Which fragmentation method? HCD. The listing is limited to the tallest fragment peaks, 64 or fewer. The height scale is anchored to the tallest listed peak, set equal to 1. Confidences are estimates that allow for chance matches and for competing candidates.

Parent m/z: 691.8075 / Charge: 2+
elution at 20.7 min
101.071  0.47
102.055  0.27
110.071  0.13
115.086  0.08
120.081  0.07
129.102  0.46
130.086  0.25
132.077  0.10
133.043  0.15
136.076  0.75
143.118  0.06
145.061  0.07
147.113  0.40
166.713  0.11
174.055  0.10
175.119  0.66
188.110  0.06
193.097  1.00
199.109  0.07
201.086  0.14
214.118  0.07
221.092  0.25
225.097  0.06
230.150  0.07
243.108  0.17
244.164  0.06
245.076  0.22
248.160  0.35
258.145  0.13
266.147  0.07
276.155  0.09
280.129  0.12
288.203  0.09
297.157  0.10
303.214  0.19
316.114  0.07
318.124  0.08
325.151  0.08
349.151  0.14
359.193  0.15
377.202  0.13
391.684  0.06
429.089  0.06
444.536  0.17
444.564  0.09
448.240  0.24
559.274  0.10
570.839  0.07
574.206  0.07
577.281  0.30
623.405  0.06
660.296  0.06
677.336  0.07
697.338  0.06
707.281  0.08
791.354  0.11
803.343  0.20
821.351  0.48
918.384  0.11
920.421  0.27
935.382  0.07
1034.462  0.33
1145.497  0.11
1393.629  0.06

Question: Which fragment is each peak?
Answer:
imm. Q 101.071
imm. E 102.055
y1-H2O 129.102
y1-NH3 130.086
imm. Y 136.076
y1 147.113
a2 193.097
int(EA) 201.086
int(NV) 214.118
b2 221.092
y2-H2O 230.150
int(QN) 243.108
int(ED) 245.076
y2 248.160
int(DEA) 316.114
b3 349.151
y3-H2O 359.193
y3 377.202
y4 448.240
y5-H2O 559.274
y5 577.281
y7-H2O 803.343
y7 821.351
y8 920.421
y9 1034.462
y10-NH3 1145.497

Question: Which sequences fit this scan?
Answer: GYQNVEDEAETK (confidence 99%)

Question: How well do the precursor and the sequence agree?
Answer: Error in ppm: +0.5 (calculated m/z 691.8072).

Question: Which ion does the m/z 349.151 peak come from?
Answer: m/z 349.151 represents b3, namely the first 3 residues (GYQ), charge 1+.

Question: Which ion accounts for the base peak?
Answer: Assignment for m/z 193.097: a2, i.e. the first 2 residues (GY), charge 1+, minus CO.